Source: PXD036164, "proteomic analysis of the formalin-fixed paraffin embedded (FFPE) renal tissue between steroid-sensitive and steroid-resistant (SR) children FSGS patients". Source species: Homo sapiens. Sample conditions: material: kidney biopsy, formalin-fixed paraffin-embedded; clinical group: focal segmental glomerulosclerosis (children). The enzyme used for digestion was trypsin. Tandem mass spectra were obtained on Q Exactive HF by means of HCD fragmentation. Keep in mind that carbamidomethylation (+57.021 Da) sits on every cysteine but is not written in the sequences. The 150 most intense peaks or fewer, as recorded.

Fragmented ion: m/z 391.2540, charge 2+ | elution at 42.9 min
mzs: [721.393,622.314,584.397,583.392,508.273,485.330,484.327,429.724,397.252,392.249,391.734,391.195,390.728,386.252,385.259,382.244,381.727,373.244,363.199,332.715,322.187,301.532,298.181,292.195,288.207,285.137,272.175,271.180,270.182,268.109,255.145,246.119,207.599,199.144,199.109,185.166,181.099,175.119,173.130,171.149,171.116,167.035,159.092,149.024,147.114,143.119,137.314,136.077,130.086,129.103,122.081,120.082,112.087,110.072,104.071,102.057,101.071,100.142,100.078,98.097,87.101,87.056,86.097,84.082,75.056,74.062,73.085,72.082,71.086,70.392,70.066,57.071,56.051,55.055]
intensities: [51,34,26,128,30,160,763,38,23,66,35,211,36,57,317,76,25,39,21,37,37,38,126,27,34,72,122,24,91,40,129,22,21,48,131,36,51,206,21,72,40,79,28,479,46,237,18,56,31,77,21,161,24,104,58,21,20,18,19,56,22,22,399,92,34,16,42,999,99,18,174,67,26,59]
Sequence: (+27.99)-VAVVLPR
Probability correct: 0.85
Could also be: none close
PTMs: formylation on the N-terminus; Precursor error: +9.8 ppm; Bond coverage: 5 of 6; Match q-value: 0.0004; From protein: Acyl-coenzyme A synthetase ACSM2A, mitochondrial (ACSM2A, Q08AH3); Organism: Homo sapiens; Measured neutral mass: 780.493 Da; Order not shown by the fragments: V1-A2
Explained peaks:
mz,ion
70.066,imm(P)
72.082,imm(V)
73.085,imm(V) isotope
86.097,imm(L/I)
87.101,imm(L/I) isotope
112.087,imm(R-NH3)
171.116,a2
171.149,VV-CO internal
175.119,y1
181.099,b2-H2O
199.109,b2
199.144,VV internal
255.145,y2-NH3
270.182,a3
272.175,y2
292.195,y5²⁺
298.181,b3
382.244,parent-H2O²⁺
385.259,y3
397.252,b4
484.327,y4
485.330,y4 isotope
583.392,y5
584.397,y5 isotope